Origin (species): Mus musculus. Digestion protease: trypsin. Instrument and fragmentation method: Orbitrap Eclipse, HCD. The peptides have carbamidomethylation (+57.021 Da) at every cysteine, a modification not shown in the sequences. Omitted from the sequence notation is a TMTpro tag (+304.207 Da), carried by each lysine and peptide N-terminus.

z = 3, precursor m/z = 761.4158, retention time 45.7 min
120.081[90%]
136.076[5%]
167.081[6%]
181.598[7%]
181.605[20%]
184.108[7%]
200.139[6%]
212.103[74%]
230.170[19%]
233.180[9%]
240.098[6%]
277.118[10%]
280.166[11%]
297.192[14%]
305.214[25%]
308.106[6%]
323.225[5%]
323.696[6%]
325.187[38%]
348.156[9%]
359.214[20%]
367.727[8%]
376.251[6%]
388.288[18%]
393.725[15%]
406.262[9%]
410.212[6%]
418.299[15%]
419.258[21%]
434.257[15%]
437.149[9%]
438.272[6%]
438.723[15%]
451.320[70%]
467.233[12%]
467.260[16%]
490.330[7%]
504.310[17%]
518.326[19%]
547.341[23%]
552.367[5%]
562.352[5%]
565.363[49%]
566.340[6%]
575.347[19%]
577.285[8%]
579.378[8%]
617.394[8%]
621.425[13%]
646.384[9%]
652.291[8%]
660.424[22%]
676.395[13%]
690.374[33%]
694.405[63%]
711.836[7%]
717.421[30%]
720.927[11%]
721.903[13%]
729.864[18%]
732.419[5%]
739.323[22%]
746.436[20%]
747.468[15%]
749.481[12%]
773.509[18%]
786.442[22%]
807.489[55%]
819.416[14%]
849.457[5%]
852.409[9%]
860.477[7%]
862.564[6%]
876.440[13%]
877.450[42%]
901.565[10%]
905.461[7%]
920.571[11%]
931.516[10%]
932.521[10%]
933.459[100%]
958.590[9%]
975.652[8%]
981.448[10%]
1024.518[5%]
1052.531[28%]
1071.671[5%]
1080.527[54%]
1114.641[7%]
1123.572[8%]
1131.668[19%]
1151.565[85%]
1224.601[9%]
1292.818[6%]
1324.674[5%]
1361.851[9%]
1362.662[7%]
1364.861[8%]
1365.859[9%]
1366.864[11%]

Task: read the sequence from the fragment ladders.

The precursor ion at m/z 761.4158 carries charge 3+, so its neutral mass is 2281.226 Da.

y series, C-terminal residue first, counted from water plus a proton (19.018):
y1 451.320: +432.302 = K(+304.21)
y2 565.363: +114.043 = N
y3 694.405: +129.042 = E
y4 807.489: +113.084 = L/I
y5 920.571: +113.082 = L/I
y7 1131.668: +211.097 = possibly N + P (order not shown)
MH+ - last y ion: 1150.56 = an unassigned stretch

b ladder as read from the N-terminus, with a proton (1.007) as the base:
b1 419.258: +418.251 = N with the terminal +304.21
b2 518.326: +99.068 = V
b3 575.347: +57.021 = G
b4 690.374: +115.027 = D
b5 819.416: +129.042 = E
b6 876.440: +57.024 = G
b7 933.459: +57.019 = G
b8 1080.527: +147.068 = F
b9 1151.565: +71.038 = A
b11 1362.662: +211.097 = possibly N + P (order not shown)

Reading, N- to C-terminus: NVGDEGGFA<gap 211.097>LLENK (unresolved stretches are given as masses). L stands for leucine or isoleucine, which have the same mass.

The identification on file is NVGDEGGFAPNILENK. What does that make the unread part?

211.097 Da is PN, whose residues add up to 211.096.
Total: 2281.220 Da calculated, 2281.226 Da from the precursor.

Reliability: 99%
Ions assigned: 120.08 immonium F, 184.11 PN-CO internal, 212.10 PN internal, 305.21 whole tag, 325.19 PNI internal, 419.26 b1, 438.27 PNIL internal, 451.32 y1, 490.33 a2, 518.33 b2, 565.36 y2, 566.34 y7++, 575.35 b3, 676.40 y3-H2O, 690.37 b4, 694.41 y3, 732.42 y11++, 807.49 y4, 819.42 b5, 876.44 b6, 905.46 a7, 920.57 y5, 933.46 b7, 1052.53 a8, 1080.53 b8, 1114.64 y7-NH3, 1123.57 a9, 1131.67 y7, 1151.57 b9, 1362.66 b11